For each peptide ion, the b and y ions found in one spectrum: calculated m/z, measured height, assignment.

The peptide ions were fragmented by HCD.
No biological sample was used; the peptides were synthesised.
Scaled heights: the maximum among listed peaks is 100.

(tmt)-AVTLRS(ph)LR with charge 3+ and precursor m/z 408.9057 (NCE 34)
175.119 83 y1
288.203 60 y2
301.207 58 b1
385.758 48 b5^2
400.276 100 b2
455.201 3 y3
469.257 7 b6^2
501.323 87 b3
614.407 13 b4

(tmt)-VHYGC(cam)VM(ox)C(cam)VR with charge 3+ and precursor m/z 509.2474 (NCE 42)
175.119 28 y1
233.652 27 b2^2
274.187 8 y2
315.184 9 b3^2
329.239 97 b1
343.695 25 b4^2
423.710 9 b5^2
434.218 14 y3
466.298 100 b2
473.244 2 b6^2
581.253 5 y4
629.361 4 b3
680.322 2 y5
686.382 8 b4
846.413 2 b5
897.374 1 y7

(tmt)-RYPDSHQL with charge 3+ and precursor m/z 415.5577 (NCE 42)
132.102 13 y1
193.639 13 b1^2
275.171 3 b2^2
323.697 5 b3^2
381.211 100 b4^2
386.271 10 b1
424.727 17 b5^2
484.251 1 y4
493.256 2 b6^2
549.335 1 b2
646.387 2 b3
761.414 12 b4
848.446 5 b5

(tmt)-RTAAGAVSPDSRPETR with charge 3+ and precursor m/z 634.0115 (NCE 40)
175.119 21 y1
251.635 4 y4^2
276.167 43 y2
343.711 3 b5^2
373.201 100 y6^2
379.230 11 b6^2
386.271 6 b1
405.209 2 y3
428.764 7 b7^2
472.280 9 b8^2
479.241 4 y8^2
502.262 24 y4
522.757 2 y9^2
578.320 4 b10^2
699.886 3 b12^2
707.358 2 y14^2
745.395 3 y6
757.452 10 b6
757.882 3 y15^2
812.934 8 b14^2
856.520 4 b7
863.458 4 b15^2
943.552 2 b8
1155.632 29 b10

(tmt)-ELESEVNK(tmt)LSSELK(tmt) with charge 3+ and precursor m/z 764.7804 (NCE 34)
359.213 78 b1
376.276 74 y1
472.297 30 b2
489.360 61 y2
601.339 67 b3
618.402 22 y3
631.908 26 y7^2
688.371 9 b4
688.929 43 y8^2
694.395 96 b8^2
705.434 46 y4
738.464 54 y9^2
750.937 91 b9^2
792.466 100 y5
794.453 41 b10^2
802.985 13 y10^2
817.414 48 b5
837.969 20 b11^2
846.501 59 y11^2
902.491 87 b12^2
905.551 48 y6
911.022 50 y12^2
916.482 28 b6
959.033 35 b13^2
967.564 70 y13^2
1030.525 17 b7

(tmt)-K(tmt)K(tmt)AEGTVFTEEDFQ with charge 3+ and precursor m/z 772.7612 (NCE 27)
147.076 40 y1
294.145 22 y2
409.172 2 y3
538.214 2 y4
572.886 5 b4^2
651.921 6 b6^2
701.455 19 b7^2
774.990 22 b8^2
825.513 14 b9^2
890.035 21 b10^2
954.556 21 b11^2
1012.069 100 b12^2
1085.604 35 b13^2

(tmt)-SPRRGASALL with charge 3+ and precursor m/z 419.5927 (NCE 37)
132.102 78 y1
245.186 13 y2
285.682 2 b3^2
317.202 11 b1
363.732 6 b4^2
392.243 5 b5^2
427.762 8 b6^2
470.788 19 y9^2
471.278 91 b7^2
506.796 100 b8^2
563.338 12 b9^2
570.356 4 b3
941.548 4 b7
1012.585 2 b8

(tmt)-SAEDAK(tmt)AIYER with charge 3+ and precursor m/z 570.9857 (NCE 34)
175.119 45 y1
304.162 2 y2
317.202 4 b1
388.239 2 b2
467.225 2 y3
504.806 2 y6^2
517.282 5 b3
530.806 16 b6^2
540.324 100 y7^2
566.324 25 b7^2
580.309 2 y4
597.838 6 y8^2
622.866 25 b8^2
632.309 29 b4
651.346 2 y5
662.359 2 y9^2
697.878 4 y10^2
704.398 9 b9^2
768.919 25 b10^2

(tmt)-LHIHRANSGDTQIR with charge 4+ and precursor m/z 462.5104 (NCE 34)
175.119 36 y1
240.660 22 b2^2
259.158 4 y4^2
288.203 26 y2
296.191 4 b5^3
297.202 3 b3^2
343.254 39 b1
357.884 11 b7^3
365.732 2 b4^2
386.895 11 b8^3
405.902 13 b9^3
416.262 34 y3
418.881 19 y11^3
443.782 7 b5^2
444.244 54 b10^3
456.576 15 y12^3
477.927 11 b11^3
479.301 8 b6^2
480.313 100 b2
502.262 4 y13^3
517.309 47 y4
536.322 17 b7^2
559.289 18 y10^2
579.838 3 b8^2
608.349 13 b9^2
627.819 98 y11^2
632.336 18 y5
665.862 47 b10^2
684.361 24 y12^2
689.358 10 y6
716.386 4 b11^2
776.390 2 y7
780.416 4 b12^2
961.470 4 y9

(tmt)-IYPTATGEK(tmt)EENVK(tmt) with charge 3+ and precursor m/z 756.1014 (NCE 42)
343.254 100 b1
376.276 42 y1
475.344 14 y2
506.318 41 b2
589.387 12 y3
602.869 6 y6^2
603.370 3 b3
695.901 4 y8^2
704.418 6 b4
718.430 10 y4
746.425 5 y9^2
775.455 5 b5
781.943 2 y10^2
832.467 3 y11^2
847.472 8 y5
880.993 11 y12^2
962.525 3 y13^2
1062.567 2 b8
1204.730 1 y6
1390.794 2 y8
1491.842 2 y9

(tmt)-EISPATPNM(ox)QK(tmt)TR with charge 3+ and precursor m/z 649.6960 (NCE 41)
175.119 29 y1
276.167 7 y2
317.216 4 y3^2
359.213 87 b1
381.245 8 y4^2
472.297 49 b2
559.329 100 b3
633.424 4 y3
656.382 4 b4
694.880 3 y10^2
727.419 56 b5
738.396 3 y11^2
761.483 5 y4
828.466 40 b6
925.519 1 b7
1039.562 9 b8
1119.614 3 y7

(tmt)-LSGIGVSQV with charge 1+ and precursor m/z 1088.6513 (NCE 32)
246.145 5 y2
333.177 13 y3
343.254 79 b1
430.286 60 b2
487.308 90 b3
489.267 2 y5
600.392 80 b4
602.351 3 y6
657.413 100 b5
659.372 3 y7
746.404 4 y8
756.482 55 b6
843.514 24 b7
971.572 8 b8